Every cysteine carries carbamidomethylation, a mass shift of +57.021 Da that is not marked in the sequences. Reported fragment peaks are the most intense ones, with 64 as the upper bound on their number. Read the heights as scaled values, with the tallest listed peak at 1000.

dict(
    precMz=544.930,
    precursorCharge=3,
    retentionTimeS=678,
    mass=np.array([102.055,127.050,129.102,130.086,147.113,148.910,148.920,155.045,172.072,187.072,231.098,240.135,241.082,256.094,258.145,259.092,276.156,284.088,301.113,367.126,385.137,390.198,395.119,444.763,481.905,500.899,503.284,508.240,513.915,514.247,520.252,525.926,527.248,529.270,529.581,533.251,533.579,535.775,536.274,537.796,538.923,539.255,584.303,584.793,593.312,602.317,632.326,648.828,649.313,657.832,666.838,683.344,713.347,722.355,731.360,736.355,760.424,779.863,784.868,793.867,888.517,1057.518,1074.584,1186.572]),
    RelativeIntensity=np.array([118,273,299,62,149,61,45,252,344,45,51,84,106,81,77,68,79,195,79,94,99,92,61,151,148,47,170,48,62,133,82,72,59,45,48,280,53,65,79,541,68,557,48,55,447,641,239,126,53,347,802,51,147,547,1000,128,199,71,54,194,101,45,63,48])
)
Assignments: 731.360 y12++, 666.838 y11++, 602.317 y10++, 539.255 precursor-NH3+++, 722.355 y12-H2O++, 537.796 y9++, 593.312 y10-H2O++, 657.832 y11-H2O++, 172.072 b2, 129.102 y1-H2O, 155.045 b2-NH3, 632.326 y5, 760.424 y6, 284.088 b3-NH3, 503.284 y4, 444.763 y7++, 147.113 y1, 102.055 E immonium, 241.082 int(EE-H2O), 888.517 y7, 390.198 y3, 276.156 y2, 301.113 b3, 258.145 y2-H2O, 525.926 y13+++, 779.863 y13-NH3++, 259.092 int(EE), 538.923 precursor-H2O+++, 1074.584 y9, 130.086 y1-NH3, 231.098 int(EE-CO), 187.072 int(EG)
Peptide call: GNEEEGEKKELNEK
How sure: firm
Competing matches: nothing close
Elemental formula: C66H109N19O29; Bonds covered: 12 of 13; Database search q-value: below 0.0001; Source protein: Regulator of chromosome condensation RCC1 (TGME49_213900, A0A125YSM6); Residues: 64-77; Measured neutral mass: 1631.768 Da

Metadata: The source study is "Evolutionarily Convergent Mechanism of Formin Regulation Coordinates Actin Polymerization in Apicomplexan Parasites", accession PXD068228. Taxonomy: Toxoplasma gondii ME49. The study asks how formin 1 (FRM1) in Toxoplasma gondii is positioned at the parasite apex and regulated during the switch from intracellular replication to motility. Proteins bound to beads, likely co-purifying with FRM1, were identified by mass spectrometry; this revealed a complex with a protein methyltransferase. The sample: strain: ME49; extract: in-gel tryptic digest. Proteins were cut into peptides with trypsin. Source instrument: Orbitrap Eclipse.